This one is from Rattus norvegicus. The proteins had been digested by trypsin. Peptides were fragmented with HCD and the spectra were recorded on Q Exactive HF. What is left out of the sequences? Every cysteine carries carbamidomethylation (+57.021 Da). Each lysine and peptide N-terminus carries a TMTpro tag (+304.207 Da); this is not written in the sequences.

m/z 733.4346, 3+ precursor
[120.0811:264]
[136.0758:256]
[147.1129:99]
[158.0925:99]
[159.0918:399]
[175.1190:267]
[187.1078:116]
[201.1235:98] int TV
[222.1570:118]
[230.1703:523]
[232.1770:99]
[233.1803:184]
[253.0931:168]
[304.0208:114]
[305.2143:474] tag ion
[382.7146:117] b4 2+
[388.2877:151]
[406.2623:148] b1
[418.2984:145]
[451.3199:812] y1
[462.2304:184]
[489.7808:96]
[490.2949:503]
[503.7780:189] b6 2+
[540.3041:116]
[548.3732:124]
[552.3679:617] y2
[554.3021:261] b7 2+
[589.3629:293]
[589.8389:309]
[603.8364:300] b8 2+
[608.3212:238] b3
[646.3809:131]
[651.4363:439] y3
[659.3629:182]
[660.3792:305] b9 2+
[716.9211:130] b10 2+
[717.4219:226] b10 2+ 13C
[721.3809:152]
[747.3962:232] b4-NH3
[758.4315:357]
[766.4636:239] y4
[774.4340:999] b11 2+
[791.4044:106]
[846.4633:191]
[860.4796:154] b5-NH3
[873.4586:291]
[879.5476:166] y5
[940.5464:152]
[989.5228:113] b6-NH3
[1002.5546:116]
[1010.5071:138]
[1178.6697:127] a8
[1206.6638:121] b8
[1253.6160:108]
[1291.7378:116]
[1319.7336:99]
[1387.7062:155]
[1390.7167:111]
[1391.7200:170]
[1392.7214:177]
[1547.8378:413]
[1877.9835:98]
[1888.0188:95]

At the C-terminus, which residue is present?
K (lysine).

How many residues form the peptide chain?
Length: 14 residues.

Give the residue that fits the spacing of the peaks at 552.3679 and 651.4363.
Measured gap 99.0684 versus residue mass 99.0684: a match to valine (V).

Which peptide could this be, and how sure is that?
TSDRLETVILDVTK, probability 0.99

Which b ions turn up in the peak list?
b1, b3, b4, b6, b7, b8, b9, b10 and b11.

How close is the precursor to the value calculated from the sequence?
A theoretical m/z of 733.4344 puts the error at +0.2 ppm.